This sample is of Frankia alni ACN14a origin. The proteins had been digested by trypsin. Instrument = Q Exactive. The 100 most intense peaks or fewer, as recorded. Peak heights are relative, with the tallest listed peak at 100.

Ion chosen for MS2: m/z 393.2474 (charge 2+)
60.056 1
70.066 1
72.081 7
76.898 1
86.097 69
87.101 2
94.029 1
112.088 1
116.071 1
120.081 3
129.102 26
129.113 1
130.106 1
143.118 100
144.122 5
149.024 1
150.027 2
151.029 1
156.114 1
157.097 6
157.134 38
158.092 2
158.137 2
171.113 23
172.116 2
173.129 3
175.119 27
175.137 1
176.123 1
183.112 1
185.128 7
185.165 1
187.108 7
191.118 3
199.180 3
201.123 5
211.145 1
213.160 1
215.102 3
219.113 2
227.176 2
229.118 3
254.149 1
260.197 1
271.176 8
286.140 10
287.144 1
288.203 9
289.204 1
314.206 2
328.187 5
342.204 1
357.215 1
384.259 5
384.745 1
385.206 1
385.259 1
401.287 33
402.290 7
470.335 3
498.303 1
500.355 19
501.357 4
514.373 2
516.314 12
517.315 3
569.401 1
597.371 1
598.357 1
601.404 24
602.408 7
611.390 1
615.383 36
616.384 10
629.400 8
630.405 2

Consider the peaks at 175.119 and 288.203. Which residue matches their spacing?
For a gap of 113.084, the match is leucine or isoleucine (L/I), with residue mass 113.084.

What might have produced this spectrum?
GLDVLLR
Conf.: 0.99

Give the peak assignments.
72.08 [imm V] | 86.10 [imm L/I] | 87.10 [imm L/I isotope] | 112.09 [imm R-NH3] | 129.11 [imm R] | 143.12 [a2] | 144.12 [a2 isotope] | 158.09 [y1-NH3] | 171.11 [b2] | 172.12 [b2 isotope] | 175.12 [y1] | 176.12 [y1 isotope] | 185.17 [int. VL-CO] | 187.11 [int. DV-CO] | 199.18 [int. LL-CO] | 201.12 [int. LD-CO] | 213.16 [int. VL] | 215.10 [int. DV] | 227.18 [int. LL] | 229.12 [int. LD] | 271.18 [y2-NH3] | 286.14 [b3] | 287.14 [b3 isotope] | 288.20 [y2] | 289.20 [y2 isotope] | 328.19 [int. LDV] | 357.22 [a4] | 384.26 [y3-NH3] | 385.21 [b4] | 385.26 [y3-NH3 isotope] | 401.29 [y3] | 402.29 [y3 isotope] | 500.36 [y4] | 501.36 [y4 isotope] | 597.37 [y5-H2O] | 598.36 [y5-NH3] | 615.38 [y5] | 616.38 [y5 isotope]

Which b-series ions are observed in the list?
b2, b3 and b4.

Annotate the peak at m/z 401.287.
At m/z 401.287 the ion is y3, which denotes the last 3 residues (LLR), charge 1+.

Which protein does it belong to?
ABC transporter ATP-binding protein (FRAAL4544, Q0RH47), residues 89 to 95; it is shared, with other genes numbering 1.

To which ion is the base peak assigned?
The ion a2 accounts for m/z 143.118: the first 2 residues (GL), charge 1+, minus CO.